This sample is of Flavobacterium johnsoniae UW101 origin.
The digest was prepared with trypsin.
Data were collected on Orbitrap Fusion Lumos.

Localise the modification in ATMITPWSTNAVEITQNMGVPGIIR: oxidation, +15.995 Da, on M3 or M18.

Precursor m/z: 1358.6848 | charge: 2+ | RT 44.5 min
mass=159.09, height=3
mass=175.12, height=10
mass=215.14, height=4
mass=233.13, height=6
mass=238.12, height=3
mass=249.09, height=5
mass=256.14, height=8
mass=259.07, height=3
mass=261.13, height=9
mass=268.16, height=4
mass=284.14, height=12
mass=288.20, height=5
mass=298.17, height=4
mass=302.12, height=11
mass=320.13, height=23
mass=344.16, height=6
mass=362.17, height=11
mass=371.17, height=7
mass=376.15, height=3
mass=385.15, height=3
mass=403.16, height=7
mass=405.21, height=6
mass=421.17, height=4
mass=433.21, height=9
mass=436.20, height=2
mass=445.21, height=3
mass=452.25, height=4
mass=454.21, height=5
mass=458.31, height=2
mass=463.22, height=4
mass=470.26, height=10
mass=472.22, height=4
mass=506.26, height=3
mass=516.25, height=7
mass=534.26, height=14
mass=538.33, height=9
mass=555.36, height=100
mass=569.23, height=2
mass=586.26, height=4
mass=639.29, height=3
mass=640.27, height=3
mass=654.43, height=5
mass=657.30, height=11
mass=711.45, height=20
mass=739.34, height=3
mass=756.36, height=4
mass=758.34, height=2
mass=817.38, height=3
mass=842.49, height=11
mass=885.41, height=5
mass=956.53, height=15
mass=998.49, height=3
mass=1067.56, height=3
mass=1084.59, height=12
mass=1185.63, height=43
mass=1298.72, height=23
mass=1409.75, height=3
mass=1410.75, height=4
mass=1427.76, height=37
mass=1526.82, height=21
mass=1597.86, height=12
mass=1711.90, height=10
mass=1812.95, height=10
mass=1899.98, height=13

Fits M3, not M18: b3 at 320.13, y11 at 1185.63 and y13 at 1427.76. Answer: M3 (ATM(ox)ITPWSTNAVEITQNMGVPGIIR).

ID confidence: 0.99
Assignments:
555.36	y5
1185.63	y11
1427.76	y13
320.13	b3
1298.72	y12
1526.82	y14
711.45	y7
956.53	y9
534.26	b5
1899.98	y18
1597.86	y15
1084.59	y10
284.14	internal PW
302.12	b3-H2O
362.17	internal TM(ox)I
657.30	internal PWSTNA
842.49	y8
1812.95	y17
175.12	y1
470.26	b5-CH4SO
1711.90	y16
538.33	y5-NH3
261.13	internal M(ox)I
433.21	b4
256.14	internal PW-CO
516.25	b5-H2O
371.17	internal PWS
344.16	internal TM(ox)I-H2O
405.21	a4
233.13	internal M(ox)I-CO
654.43	y6
288.20	y2
249.09	internal TM(ox)
268.16	internal PGI
586.26	internal PWSTN
1410.75	y13-H2O isotope
215.14	internal IT
463.22	internal TM(ox)IT
472.22	internal TPWS
1409.75	y13-H2O
159.09	Imm-W
506.26	a5
1067.56	y10-NH3
817.38	b7
458.31	y4